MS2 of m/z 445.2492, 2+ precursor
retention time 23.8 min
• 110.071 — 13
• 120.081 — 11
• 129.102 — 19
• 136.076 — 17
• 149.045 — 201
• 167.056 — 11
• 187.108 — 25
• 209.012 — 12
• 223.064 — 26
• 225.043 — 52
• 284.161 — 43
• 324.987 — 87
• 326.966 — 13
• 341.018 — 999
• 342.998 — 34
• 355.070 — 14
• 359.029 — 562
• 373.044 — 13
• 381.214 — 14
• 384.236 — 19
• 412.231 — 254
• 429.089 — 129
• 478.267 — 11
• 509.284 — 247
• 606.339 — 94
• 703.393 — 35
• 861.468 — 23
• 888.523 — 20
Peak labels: y2 = 187.11 | y3 = 284.16 | y4 = 381.21 | a4 = 384.24 | b4 = 412.23 | y5 = 478.27 | b5 = 509.28 | b6 = 606.34 | b7 = 703.39
Sequence: RSPAPPPPA
Confidence: medium
Not ruled out: SRPAPPPPA - very low; APRSPPPPA - very low

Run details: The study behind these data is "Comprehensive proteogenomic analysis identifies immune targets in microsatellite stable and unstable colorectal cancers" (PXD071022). organism=Homo sapiens. There was no protease digestion in this experiment. MS instrument: Orbitrap Ascend.